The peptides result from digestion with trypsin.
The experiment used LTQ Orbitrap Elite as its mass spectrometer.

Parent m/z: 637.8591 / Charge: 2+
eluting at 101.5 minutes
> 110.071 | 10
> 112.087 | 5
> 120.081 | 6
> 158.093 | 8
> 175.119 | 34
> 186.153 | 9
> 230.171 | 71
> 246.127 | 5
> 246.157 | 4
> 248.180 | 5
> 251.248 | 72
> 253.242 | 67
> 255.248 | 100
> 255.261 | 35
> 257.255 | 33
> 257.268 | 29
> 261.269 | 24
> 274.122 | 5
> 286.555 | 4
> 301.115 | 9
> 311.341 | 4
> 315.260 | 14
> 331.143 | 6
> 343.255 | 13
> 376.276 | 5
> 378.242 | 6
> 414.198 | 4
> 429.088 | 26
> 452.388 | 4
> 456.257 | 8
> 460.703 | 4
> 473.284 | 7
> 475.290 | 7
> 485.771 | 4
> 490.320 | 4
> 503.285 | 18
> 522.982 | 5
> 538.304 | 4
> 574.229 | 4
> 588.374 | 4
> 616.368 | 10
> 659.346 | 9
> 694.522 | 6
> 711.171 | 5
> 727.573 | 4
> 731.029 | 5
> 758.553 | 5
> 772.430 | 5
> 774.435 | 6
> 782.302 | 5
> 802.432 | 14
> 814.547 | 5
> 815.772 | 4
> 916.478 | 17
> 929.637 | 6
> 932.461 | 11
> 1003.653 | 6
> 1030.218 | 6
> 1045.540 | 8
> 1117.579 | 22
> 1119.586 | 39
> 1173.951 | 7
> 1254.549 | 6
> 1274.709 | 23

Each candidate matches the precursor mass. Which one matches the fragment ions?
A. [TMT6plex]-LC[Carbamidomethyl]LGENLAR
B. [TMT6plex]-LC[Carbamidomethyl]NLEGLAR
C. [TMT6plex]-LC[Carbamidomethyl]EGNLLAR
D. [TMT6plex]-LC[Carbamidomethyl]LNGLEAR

A, that is, [TMT6plex]-LC[Carbamidomethyl]LGENLAR. Ion matches (b and y): 11 for A, 7 for B, 7 for C and 8 for D.

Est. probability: 0.99
Ion assignments: 230.171 is whole tag, 175.119 is y1, 1274.709 is precursor, 503.285 is b2, 916.478 is b6, 315.260 is a1, 802.432 is b5, 343.255 is b1, 932.461 is y8, 616.368 is b3, 659.346 is y6, 158.093 is y1-NH3, 456.257 is y4-NH3, 475.290 is a2, 473.284 is y4, 774.435 is a5, 772.430 is y7, 112.087 is imm. R-NH3, 588.374 is a3, 246.157 is y2